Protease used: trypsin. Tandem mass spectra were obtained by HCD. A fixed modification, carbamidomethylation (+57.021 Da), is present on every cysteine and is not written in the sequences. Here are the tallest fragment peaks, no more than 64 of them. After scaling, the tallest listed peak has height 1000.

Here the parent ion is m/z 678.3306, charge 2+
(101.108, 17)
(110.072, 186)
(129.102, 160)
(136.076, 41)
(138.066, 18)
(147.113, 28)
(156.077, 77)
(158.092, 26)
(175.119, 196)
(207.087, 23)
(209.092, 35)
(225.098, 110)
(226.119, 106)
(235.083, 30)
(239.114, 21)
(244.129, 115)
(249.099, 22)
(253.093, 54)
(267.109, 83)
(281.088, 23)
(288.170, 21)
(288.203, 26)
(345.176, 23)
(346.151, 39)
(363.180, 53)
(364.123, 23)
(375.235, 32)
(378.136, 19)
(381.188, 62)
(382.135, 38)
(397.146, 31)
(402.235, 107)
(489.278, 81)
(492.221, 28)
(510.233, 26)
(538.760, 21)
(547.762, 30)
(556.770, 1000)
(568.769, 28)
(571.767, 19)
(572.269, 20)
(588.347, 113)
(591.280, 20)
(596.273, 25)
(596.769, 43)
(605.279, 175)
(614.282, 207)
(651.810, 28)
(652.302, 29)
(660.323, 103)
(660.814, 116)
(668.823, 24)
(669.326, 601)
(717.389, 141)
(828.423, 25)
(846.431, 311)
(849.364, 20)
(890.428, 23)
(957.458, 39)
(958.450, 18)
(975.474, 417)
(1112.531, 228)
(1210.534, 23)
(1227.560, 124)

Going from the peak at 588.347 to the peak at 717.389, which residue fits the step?
The gap is 129.042, which matches glutamate (E), residue mass 129.043.

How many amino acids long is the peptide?
11 residues in total.

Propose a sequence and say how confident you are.
KN(deam)HEEEVNSLR
Confidence in the match: 0.99

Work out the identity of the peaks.
101.108 is a1, 110.072 is imm(H), 158.092 is y1-NH3, 175.119 is y1, 225.098 is internal-N(deam)H-CO, 226.119 is b2-H2O, 239.114 is internal-HE-CO, 244.129 is b2, 249.099 is internal-HE-H2O, 253.093 is internal-N(deam)H, 267.109 is internal-HE, 288.203 is y2, 363.180 is b3-H2O, 364.123 is internal-N(deam)HE-H2O, 375.235 is y3, 381.188 is b3, 382.135 is internal-N(deam)HE, 489.278 is y4, 492.221 is b4-H2O, 510.233 is b4, 547.762 is y9-H2O^2, 556.770 is y9^2, 588.347 is y5, 591.280 is b10^2, 605.279 is y10-H2O^2, 614.282 is y10^2, 669.326 is precursor-H2O^2, 717.389 is y6, 828.423 is y7-H2O, 846.431 is y7, 957.458 is y8-H2O, 958.450 is y8-NH3, 975.474 is y8, 1112.531 is y9, 1210.534 is y10-NH3, 1227.560 is y10

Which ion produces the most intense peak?
The annotation at m/z 556.770 is y9^2, which stands for the last 9 residues (HEEEVNSLR), charge 2+.

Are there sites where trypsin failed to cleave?
Missed cleavage count: 1; located after K1.

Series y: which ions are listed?
y1, y2, y3, y4, y5, y6, y7, y8, y9 and y10.

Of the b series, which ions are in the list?
b2, b3, b4 and b10.